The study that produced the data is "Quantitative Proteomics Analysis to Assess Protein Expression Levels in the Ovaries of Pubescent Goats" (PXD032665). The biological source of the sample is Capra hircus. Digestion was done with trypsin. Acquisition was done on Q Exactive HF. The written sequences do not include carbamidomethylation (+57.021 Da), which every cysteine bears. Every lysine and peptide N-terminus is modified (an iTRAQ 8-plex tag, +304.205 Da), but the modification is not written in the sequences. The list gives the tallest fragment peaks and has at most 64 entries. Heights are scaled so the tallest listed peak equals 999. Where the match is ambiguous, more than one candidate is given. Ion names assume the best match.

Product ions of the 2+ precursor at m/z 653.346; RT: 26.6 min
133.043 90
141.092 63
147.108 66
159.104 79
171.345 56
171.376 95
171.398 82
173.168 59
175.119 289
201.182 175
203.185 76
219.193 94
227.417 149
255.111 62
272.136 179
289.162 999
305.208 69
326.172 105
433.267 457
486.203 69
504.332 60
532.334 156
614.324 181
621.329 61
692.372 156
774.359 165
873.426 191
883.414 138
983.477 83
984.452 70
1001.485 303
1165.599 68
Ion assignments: 133.04 imm C(cam), 175.12 y1, 272.14 y2-NH3, 289.16 y2, 326.17 int. PLD, 433.27 b1, 486.20 int. CPLD, 532.33 b2, 614.32 y5, 692.37 b3, 774.36 y6, 873.43 y7
Best candidate: QVCPLDNR
Conf.: 98%
Not ruled out: none close
Formula: C47[13C]7H92N17[15N]O17S | Monoisotopic mass: 1304.6814 Da | Bonds covered: 5 of 7 | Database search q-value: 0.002 | Observed mass: 1304.677 Da | Order not shown by the fragments: P4-D6